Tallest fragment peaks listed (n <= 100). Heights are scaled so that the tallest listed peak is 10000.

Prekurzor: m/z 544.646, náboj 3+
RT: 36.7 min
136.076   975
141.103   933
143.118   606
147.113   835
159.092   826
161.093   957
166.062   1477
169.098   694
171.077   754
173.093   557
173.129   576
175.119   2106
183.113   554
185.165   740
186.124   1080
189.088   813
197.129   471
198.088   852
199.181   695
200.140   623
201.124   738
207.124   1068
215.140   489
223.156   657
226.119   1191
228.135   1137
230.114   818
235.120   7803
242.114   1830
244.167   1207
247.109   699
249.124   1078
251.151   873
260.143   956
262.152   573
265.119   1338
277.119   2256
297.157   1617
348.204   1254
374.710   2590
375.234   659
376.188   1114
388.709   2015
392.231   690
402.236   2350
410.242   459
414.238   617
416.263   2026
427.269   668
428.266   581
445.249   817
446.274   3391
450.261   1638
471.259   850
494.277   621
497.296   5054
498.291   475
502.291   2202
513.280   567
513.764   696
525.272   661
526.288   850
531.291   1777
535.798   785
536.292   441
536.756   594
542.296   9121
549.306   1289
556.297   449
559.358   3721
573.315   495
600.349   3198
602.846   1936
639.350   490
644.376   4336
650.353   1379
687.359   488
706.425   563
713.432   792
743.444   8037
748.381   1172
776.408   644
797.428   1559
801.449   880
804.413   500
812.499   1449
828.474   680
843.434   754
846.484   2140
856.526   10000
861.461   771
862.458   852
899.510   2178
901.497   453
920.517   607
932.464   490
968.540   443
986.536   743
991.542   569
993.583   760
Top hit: (+57.02)-AGKLDPHLVLDQLR
How sure: 65%
Other contenders: AGK(+57.02)LDPHLVLDQLR [5%]; anything else [30%]
Precursor neutral mass: 1630.916 Da
Peak labels (first sequence): {"175.119": "y1", "297.157": "b3-NH3", "348.204": "int. PHL", "388.709": "b7++", "410.242": "b4-NH3", "414.238": "int. GKLD", "416.263": "y3", "427.269": "b4", "445.249": "b8++", "497.296": "y8++", "513.280": "y4-H2O", "525.272": "b5-NH3", "531.291": "y4", "542.296": "b5", "639.350": "b6", "644.376": "y5", "743.444": "y6", "776.408": "b7", "856.526": "y7", "993.583": "y8"}

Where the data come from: Sample origin: Homo sapiens. Flag immunoprecipitation-mass spectrometry was used to find proteins that interact with CDK4, seeking deubiquitinases that control CDK4 stability. HEK-293T cells were transfected with Flag-tagged CDK4 or an empty Flag vector and the anti-Flag pull-downs were compared. Recorded for this sample: strain: HEK-293T; material: cells; genotype: Flag empty vector; treatment: anti-Flag immunoprecipitation; time: 48 h after transfection; extract: Flag M2-agarose pull-down, SDS-PAGE. The digesting enzyme was trypsin. Instrument and fragmentation method: Orbitrap Fusion Lumos, HCD.